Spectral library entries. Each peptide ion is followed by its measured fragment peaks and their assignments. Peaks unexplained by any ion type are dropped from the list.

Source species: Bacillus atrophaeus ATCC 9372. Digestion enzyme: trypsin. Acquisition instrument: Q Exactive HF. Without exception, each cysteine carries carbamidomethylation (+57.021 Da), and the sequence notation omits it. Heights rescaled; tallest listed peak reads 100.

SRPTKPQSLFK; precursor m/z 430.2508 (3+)
m/z 120.081 intensité 27 imm. F
m/z 129.102 intensité 100 y1-H2O
m/z 130.087 intensité 40 y1-NH3
m/z 147.113 intensité 29 y1
m/z 173.129 intensité 15 internal SL-CO
m/z 201.123 intensité 10 internal SL
m/z 226.119 intensité 21 internal PQ
m/z 227.114 intensité 32 b2-NH3
m/z 244.141 intensité 24 b2
m/z 294.181 intensité 12 y2
m/z 313.150 intensité 8 internal PQS
m/z 327.203 intensité 7 internal PTK
m/z 360.209 intensité 20 y6^2
m/z 389.712 intensité 12 b7-NH3^2
m/z 424.234 intensité 9 b4-H2O
m/z 426.234 intensité 7 internal PQSL
m/z 442.244 intensité 19 b4
m/z 494.300 intensité 16 y4
m/z 498.287 intensité 11 b9^2
m/z 523.303 intensité 8 y9^2
m/z 570.337 intensité 40 b5
m/z 605.330 intensité 8 y5-NH3
m/z 622.350 intensité 6 y5
m/z 719.409 intensité 22 y6
Certainty: 0.99

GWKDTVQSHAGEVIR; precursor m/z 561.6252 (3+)
m/z 159.091 intensité 13 imm. W
m/z 175.119 intensité 36 y1
m/z 216.114 intensité 67 a2
m/z 217.081 intensité 10 internal DT
m/z 244.106 intensité 33 b2
m/z 387.271 intensité 16 y3
m/z 391.219 intensité 22 y7^2
m/z 434.734 intensité 14 y8^2
m/z 480.592 intensité 23 y13^3
m/z 480.924 intensité 25 y13^3 M+1
m/z 489.756 intensité 12 y9-H2O^2
m/z 490.250 intensité 19 y9-NH3^2
m/z 548.298 intensité 25 y10^2
m/z 573.334 intensité 66 y5
m/z 598.822 intensité 31 y11^2
m/z 644.371 intensité 88 y6
m/z 647.331 intensité 11 y12-H2O^2
m/z 656.334 intensité 100 y12^2
m/z 711.871 intensité 19 y13-NH3^2
m/z 720.383 intensité 84 y13^2
m/z 781.431 intensité 40 y7
m/z 868.462 intensité 58 y8
m/z 996.523 intensité 43 y9
Certainty: 0.99

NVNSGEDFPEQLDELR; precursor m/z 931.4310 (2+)
m/z 175.119 intensité 8 y1
m/z 186.123 intensité 32 a2
m/z 214.118 intensité 28 b2
m/z 288.202 intensité 12 y2
m/z 417.244 intensité 11 y3
m/z 773.401 intensité 16 y6
m/z 999.504 intensité 100 y8
m/z 1146.568 intensité 30 y9
m/z 1261.588 intensité 20 y10
m/z 1447.646 intensité 22 y12
m/z 1534.690 intensité 15 y13
Certainty: 0.99

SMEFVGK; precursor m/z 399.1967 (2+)
m/z 60.045 intensité 25 a1
m/z 72.081 intensité 54 imm. V
m/z 84.081 intensité 42 imm. K-NH3
m/z 102.055 intensité 6 imm. E
m/z 104.053 intensité 12 imm. M
m/z 120.081 intensité 30 imm. F
m/z 129.102 intensité 51 y1-H2O
m/z 130.086 intensité 12 y1-NH3
m/z 147.112 intensité 23 y1
m/z 186.123 intensité 11 y2-H2O
m/z 191.085 intensité 100 a2
m/z 204.134 intensité 61 y2
m/z 219.079 intensité 18 b2
m/z 249.122 intensité 9 internal EF-CO
m/z 277.117 intensité 29 internal EF
m/z 303.202 intensité 37 y3
m/z 376.189 intensité 10 internal EFV
m/z 450.271 intensité 14 y4
m/z 561.303 intensité 12 y5-H2O
m/z 579.316 intensité 34 y5
Certainty: 0.99

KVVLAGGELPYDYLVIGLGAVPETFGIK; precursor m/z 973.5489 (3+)
m/z 213.159 intensité 5 internal VL
m/z 299.171 intensité 5 internal LAGG
m/z 312.230 intensité 7 internal VVL
m/z 357.175 intensité 6 internal GGEL
m/z 376.150 intensité 21 internal PYD
m/z 464.289 intensité 6 y4
m/z 539.216 intensité 6 internal PYDY
m/z 565.331 intensité 10 y5
m/z 621.839 intensité 11 b12^2
m/z 645.320 intensité 8 internal PETFGI
m/z 652.294 intensité 11 internal PYDYL
m/z 703.371 intensité 27 b13^2
m/z 751.368 intensité 15 internal PYDYLV
m/z 754.444 intensité 5 b8
m/z 759.914 intensité 19 b14^2
m/z 791.430 intensité 100 y7
m/z 809.448 intensité 9 b15^2
m/z 867.531 intensité 19 b9
m/z 890.498 intensité 31 y8
m/z 961.534 intensité 25 y9
m/z 1018.557 intensité 81 y10
m/z 1131.639 intensité 16 y11
m/z 1188.662 intensité 46 y12
m/z 1242.672 intensité 16 b12
m/z 1301.745 intensité 15 y13
m/z 1405.729 intensité 18 b13
m/z 1518.819 intensité 13 b14
m/z 1617.882 intensité 11 b15
Certainty: 0.99

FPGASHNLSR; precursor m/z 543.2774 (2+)
m/z 86.097 intensité 7 imm. L/I
m/z 110.072 intensité 5 imm. H
m/z 120.081 intensité 22 imm. F
m/z 175.119 intensité 13 y1
m/z 217.133 intensité 14 a2
m/z 226.118 intensité 9 internal PGA
m/z 245.128 intensité 8 b2
m/z 392.702 intensité 6 y7^2
m/z 421.215 intensité 17 y8^2
m/z 460.738 intensité 6 y9-H2O^2
m/z 469.742 intensité 100 y9^2
m/z 489.279 intensité 9 y4
m/z 534.275 intensité 7 prec-H2O^2
m/z 626.332 intensité 12 y5
m/z 713.364 intensité 20 y6
m/z 784.403 intensité 7 y7
m/z 841.422 intensité 37 y8
m/z 938.485 intensité 10 y9
Certainty: 0.99